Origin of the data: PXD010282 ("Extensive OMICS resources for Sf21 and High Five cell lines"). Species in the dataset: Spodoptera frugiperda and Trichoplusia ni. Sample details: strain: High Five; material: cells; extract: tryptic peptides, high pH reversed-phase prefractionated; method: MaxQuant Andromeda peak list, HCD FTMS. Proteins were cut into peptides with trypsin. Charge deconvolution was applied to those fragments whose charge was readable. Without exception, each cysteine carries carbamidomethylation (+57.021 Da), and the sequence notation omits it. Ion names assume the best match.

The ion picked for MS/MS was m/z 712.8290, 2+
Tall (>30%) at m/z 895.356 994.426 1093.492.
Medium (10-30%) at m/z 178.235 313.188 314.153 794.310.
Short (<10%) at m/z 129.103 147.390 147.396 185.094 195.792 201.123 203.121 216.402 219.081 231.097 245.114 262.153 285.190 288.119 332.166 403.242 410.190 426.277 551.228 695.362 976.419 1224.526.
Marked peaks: 262.15 (y(2)); 551.23 (y(4)); 794.31 (y(6)); 895.36 (y(7)); 994.43 (y(8)); 1093.49 (y(9)); 1224.53 (y(10)); 201.12 (b(2)); 332.17 (b(3)); 976.42 (y(8)-H2O); 314.15 (b(3)-H2O); 219.08 (internal SM)
Proposed peptides: {"LSMVVTNECESR": "99%"}
Modified residues: only the fixed ones; Molecular formula: C56H97N17O22S2; Monoisotopic mass: 1423.6436 Da; Error: -0.1 ppm; Matched intensity: 74%; Backbone bonds with an ion: 7 of 11; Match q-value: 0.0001; Protein match: phosphatidylinositol-3,5-bisphosphate 3-phosphatase (LOC113503028, A0A7E5WIU0); Residues: 673-684; Residues the ladder does not order: L1-S2, N7-E8, C9-E10, S11-R12